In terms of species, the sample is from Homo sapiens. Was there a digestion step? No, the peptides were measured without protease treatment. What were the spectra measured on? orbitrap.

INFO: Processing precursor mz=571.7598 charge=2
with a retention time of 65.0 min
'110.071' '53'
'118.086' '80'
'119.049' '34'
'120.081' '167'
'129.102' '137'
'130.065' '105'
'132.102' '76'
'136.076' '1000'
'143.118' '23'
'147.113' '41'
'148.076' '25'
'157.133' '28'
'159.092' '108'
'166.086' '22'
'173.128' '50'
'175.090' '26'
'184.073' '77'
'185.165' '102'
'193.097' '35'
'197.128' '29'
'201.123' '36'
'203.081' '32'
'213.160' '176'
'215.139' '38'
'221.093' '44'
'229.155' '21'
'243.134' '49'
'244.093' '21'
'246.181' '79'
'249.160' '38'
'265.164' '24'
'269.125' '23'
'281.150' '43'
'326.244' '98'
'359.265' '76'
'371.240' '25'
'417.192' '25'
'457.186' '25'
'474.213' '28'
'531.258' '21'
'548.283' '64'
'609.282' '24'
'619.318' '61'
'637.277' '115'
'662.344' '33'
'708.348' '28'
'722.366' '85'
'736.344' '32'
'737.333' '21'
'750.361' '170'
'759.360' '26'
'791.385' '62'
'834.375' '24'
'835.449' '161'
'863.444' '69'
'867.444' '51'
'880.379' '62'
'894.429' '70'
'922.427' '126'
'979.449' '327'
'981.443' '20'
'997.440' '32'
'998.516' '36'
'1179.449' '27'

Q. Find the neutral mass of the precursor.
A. It comes to 1141.505 Da, via (m/z − 1.00728) × 2.

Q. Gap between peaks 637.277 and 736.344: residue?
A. Peak-to-peak difference 99.067; matches valine (V), residue mass 99.068.

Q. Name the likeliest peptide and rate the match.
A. YGMERVWCV
Reliability: 0.99

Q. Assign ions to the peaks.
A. 136.076 is immonium Y, 979.449 is y8, 922.427 is b7, 637.277 is b5, 159.092 is immonium W, 118.086 is y1, 894.429 is a7, 791.385 is y6, 221.093 is b2, 193.097 is a2, 662.344 is y5, 203.081 is b2-H2O, 736.344 is b6, 474.213 is internal GMER, 708.348 is a6, 417.192 is internal MER, 609.282 is a5

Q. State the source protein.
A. Coatomer subunit beta' (COPB2, P35606), residues 269 to 277.

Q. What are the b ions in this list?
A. b2, b5, b6 and b7.

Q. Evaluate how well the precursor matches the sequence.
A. Theoretical m/z = 571.7597, thus error = +0.2 ppm.

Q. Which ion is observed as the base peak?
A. m/z 136.076, ion immonium Y, the immonium ion of tyrosine.